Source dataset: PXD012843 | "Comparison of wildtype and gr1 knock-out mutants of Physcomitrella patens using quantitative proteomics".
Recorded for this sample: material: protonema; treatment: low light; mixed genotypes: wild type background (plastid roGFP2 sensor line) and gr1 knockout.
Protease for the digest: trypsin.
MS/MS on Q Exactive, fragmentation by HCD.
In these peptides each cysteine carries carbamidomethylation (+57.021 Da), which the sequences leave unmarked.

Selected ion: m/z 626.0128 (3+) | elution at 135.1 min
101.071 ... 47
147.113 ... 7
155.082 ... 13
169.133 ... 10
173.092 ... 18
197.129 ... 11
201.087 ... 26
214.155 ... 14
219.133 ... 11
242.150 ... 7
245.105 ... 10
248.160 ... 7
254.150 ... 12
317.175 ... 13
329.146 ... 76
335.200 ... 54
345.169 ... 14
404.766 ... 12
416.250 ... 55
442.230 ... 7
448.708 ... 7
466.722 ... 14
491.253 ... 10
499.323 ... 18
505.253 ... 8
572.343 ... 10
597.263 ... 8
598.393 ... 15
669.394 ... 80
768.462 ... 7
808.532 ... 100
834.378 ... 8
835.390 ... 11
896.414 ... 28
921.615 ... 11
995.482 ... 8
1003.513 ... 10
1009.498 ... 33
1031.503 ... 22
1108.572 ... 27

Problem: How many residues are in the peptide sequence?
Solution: 19 residues in total.

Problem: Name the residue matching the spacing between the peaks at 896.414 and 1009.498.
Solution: Between the peaks lies a gap of 113.084, matching leucine or isoleucine (L/I), for which the residue mass is 113.084.

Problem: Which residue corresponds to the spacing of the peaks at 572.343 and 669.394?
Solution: The gap is 97.051, which matches proline (P), residue mass 97.053.

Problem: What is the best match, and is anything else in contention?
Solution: IGSDSHLGELVVPGVPATK (very strong)

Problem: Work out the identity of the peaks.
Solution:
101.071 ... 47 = ?
147.113 ... 7 = y1
155.082 ... 13 = ?
169.133 ... 10 = ?
173.092 ... 18 = ?
197.129 ... 11 = ?
201.087 ... 26 = ?
214.155 ... 14 = ?
219.133 ... 11 = ?
242.150 ... 7 = ?
245.105 ... 10 = ?
248.160 ... 7 = y2
254.150 ... 12 = internal-VPG
317.175 ... 13 = ?
329.146 ... 76 = ?
335.200 ... 54 = y7++
345.169 ... 14 = ?
404.766 ... 12 = ?
416.250 ... 55 = y4
442.230 ... 7 = ?
448.708 ... 7 = b9++
466.722 ... 14 = ?
491.253 ... 10 = ?
499.323 ... 18 = ?
505.253 ... 8 = b10++
572.343 ... 10 = y6
597.263 ... 8 = b6
598.393 ... 15 = ?
669.394 ... 80 = y7
768.462 ... 7 = y8
808.532 ... 100 = ?
834.378 ... 8 = ?
835.390 ... 11 = ?
896.414 ... 28 = b9
921.615 ... 11 = ?
995.482 ... 8 = ?
1003.513 ... 10 = ?
1009.498 ... 33 = b10
1031.503 ... 22 = ?
1108.572 ... 27 = b11

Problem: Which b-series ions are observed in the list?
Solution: b6, b9, b10 and b11.

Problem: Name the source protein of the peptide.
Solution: Ferredoxin--nitrite reductase, chloroplastic (Nii1, Q8LSZ5), residues 565 to 583; the same sequence is also encoded elsewhere (other genes: 1).